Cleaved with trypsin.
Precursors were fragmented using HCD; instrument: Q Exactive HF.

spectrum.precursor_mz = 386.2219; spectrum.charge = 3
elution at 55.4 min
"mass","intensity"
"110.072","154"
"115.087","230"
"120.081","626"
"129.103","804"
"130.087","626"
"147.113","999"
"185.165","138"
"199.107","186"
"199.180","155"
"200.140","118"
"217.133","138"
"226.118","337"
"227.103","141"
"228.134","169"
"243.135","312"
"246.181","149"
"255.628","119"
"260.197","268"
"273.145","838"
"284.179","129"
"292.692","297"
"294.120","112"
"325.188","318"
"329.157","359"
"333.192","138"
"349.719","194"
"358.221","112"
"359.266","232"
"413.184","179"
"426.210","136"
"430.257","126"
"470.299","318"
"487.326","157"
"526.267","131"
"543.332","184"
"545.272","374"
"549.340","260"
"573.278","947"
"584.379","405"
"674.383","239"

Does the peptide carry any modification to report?
No, none to report.

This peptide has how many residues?
Its length is 10 residues.

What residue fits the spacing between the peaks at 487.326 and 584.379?
That is a gap of 97.053, so it matches proline (P) (residue mass 97.053).

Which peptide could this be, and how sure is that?
DGRPFPQVIK
Estimated confidence: 99%

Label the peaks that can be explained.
{"y1": 147.11, "y2": 260.20, "y3": 359.27, "y4": 487.33, "y5": 584.38, "y5 2+": 292.69, "b3": 329.16, "b4": 426.21, "b5": 573.28, "y1-H2O": 129.10, "y1-NH3": 130.09, "y4-NH3": 470.30, "y5-NH3 2+": 284.18, "internal QV-CO": 200.14, "internal PQ": 226.12, "internal QV": 228.13, "internal PQV": 325.19, "F immonium": 120.08}

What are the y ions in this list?
y1, y2, y3, y4 and y5.

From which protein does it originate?
Fructose-bisphosphate aldolase A (Aldoa, P05064), residues 90 to 99; number of other genes with the same peptide: 1.

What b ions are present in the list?
b3, b4 and b5.